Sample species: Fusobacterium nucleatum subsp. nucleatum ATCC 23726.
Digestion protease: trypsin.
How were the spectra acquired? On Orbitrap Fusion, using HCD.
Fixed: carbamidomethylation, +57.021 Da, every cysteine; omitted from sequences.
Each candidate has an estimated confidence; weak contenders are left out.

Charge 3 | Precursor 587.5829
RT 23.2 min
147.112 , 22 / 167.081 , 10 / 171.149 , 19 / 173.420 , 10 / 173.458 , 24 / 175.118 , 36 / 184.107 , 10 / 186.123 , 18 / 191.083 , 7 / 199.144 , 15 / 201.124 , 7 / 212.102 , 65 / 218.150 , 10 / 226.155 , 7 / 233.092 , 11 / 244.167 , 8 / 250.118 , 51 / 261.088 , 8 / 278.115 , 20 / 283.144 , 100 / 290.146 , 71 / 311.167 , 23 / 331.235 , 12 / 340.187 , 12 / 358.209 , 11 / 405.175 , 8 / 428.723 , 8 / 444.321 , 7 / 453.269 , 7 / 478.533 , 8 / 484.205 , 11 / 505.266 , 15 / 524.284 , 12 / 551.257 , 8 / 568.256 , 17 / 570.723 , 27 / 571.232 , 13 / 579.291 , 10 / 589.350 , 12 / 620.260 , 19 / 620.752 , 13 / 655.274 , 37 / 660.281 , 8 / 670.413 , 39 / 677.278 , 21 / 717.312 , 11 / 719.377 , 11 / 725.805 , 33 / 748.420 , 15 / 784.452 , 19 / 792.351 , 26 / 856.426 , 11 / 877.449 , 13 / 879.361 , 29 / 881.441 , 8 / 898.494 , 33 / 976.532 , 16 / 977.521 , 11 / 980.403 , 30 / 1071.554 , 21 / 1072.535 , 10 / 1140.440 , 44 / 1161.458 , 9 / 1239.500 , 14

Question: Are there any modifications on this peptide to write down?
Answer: No, none.

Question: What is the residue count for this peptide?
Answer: It contains 14 residues.

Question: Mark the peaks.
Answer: {"175.118": "y1", "283.144": "a2", "290.146": "y2", "405.175": "y3", "484.205": "y12^3", "570.723": "y9^2", "620.260": "y10^2", "655.274": "y5", "677.278": "y11^2", "725.805": "y12^2", "879.361": "y7", "980.403": "y8", "1140.440": "y9", "1239.500": "y10"}

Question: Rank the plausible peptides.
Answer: {"FYPNVCTSHSYDDR": 0.99}